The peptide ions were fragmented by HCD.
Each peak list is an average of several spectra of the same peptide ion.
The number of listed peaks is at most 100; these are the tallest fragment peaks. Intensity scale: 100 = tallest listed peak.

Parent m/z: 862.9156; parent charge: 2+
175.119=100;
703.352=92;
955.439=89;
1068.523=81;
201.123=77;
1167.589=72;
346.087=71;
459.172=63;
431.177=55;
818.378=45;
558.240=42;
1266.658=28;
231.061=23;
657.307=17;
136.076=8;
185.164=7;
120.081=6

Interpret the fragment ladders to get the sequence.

Precursor m/z = 862.9156, charge = 2+, neutral mass = 1723.817 Da.

The y series is read from the C-terminus and starts from water plus a proton (19.018):
y1 175.119: +156.101 = R
y? 703.352: +528.233 = an open gap
y? 818.378: +115.026 = D
y? 955.439: +137.061 = H
y? 1068.523: +113.084 = L/I
y? 1167.589: +99.066 = V
y? 1266.658: +99.069 = V
Mass difference, last y ion to MH+: 458.17 = an open gap

b series, N-terminal end first, starting from the mass of a proton (1.007):
b2 231.061: +230.054 = maybe D + D
b3 346.087: +115.026 = maybe D
b4 459.172: +113.085 = L/I
b5 558.240: +99.068 = V
b6 657.307: +99.067 = V

So far the sequence reads (230.054 Da)(115.026 Da)LVVLHD(528.233 Da)R, with masses in place of the unread parts. Read L as L or I.

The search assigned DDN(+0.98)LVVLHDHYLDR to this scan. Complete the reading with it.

230.054 Da is DD, whose residues add up to 230.054.
115.026 Da is N(+0.98), whose residues add up to 115.027.
528.233 Da is HYLD, whose residues add up to 528.233.
Calculated mass 1723.817 Da; observed 1723.817 Da.

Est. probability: 99%
Explained peaks:
* 136.076 = imm Y
* 175.119 = y1
* 231.061 = b2
* 346.087 = b3
* 431.177 = a4
* 459.172 = b4
* 558.240 = b5
* 657.307 = b6
* 703.352 = y5
* 818.378 = y6
* 955.439 = y7
* 1068.523 = y8
* 1167.589 = y9
* 1266.658 = y10